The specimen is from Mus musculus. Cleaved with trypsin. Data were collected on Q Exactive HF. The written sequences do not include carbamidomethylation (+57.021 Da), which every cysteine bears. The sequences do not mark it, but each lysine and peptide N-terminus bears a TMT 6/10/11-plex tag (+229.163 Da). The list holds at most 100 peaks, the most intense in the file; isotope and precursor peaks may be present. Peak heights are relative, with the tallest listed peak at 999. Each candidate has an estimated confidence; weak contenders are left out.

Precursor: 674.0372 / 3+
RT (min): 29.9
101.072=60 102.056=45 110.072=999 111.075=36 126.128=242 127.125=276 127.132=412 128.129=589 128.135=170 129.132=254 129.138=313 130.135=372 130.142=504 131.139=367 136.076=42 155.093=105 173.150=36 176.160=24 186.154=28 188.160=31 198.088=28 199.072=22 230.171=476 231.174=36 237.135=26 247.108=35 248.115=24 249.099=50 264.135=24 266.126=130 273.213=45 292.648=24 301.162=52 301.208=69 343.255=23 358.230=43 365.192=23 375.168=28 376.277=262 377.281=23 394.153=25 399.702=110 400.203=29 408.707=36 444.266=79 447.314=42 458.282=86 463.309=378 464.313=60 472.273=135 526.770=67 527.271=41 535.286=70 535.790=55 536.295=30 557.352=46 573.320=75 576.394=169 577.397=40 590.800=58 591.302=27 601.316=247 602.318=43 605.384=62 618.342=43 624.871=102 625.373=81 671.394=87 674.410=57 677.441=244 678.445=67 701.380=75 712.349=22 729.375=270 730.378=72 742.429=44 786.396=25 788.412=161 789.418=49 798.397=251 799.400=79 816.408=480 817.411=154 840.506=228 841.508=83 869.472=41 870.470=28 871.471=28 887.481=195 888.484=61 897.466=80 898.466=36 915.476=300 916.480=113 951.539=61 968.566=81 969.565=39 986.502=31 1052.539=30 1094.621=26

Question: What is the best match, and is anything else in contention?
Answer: AGNEQSVHQYTISK
Reliability: 99%

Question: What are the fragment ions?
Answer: y_1 = 376.28; y_2 = 463.31; y_3 = 576.39; y_4 = 677.44; y_5 = 840.51; y_6 = 968.57; b_1 = 301.21; b_2 = 358.23; b_3 = 472.27; b_4 = 601.32; b_5 = 729.38; b_6 = 816.41; b_7 = 915.48; b_8 = 1052.54; b_8^2+ = 526.77; b_9^2+ = 590.80; y_6-NH3 = 951.54; b_5-NH3 = 712.35; b_6-H2O = 798.40; b_7-H2O = 897.47; a_1 = 273.21; a_4 = 573.32; a_5 = 701.38; a_6 = 788.41; a_7 = 887.48; int VH = 237.14; int HQ = 266.13; int VHQ = 365.19; imm. Q = 101.07; imm. E = 102.06; imm. H = 110.07; imm. Y = 136.08; tag ion = 230.17; reporter ion = 126.13; reporter ion = 127.13; reporter ion = 127.13; reporter ion = 128.13; reporter ion = 128.14; reporter ion = 129.13; reporter ion = 129.14; reporter ion = 130.14; reporter ion = 130.14; reporter ion = 131.14; imm. H iso1 = 111.08; tag ion iso1 = 231.17; y_1 iso1 = 377.28; y_2 iso1 = 464.31; b_8^2+ iso1 = 527.27; y_3 iso1 = 577.40; b_9^2+ iso1 = 591.30; b_4 iso1 = 602.32; y_4 iso1 = 678.45; b_5 iso1 = 730.38; a_6 iso1 = 789.42; b_6-H2O iso1 = 799.40; b_6 iso1 = 817.41; y_5 iso1 = 841.51; a_7 iso1 = 888.48; b_7-H2O iso1 = 898.47; b_7 iso1 = 916.48; y_6 iso1 = 969.57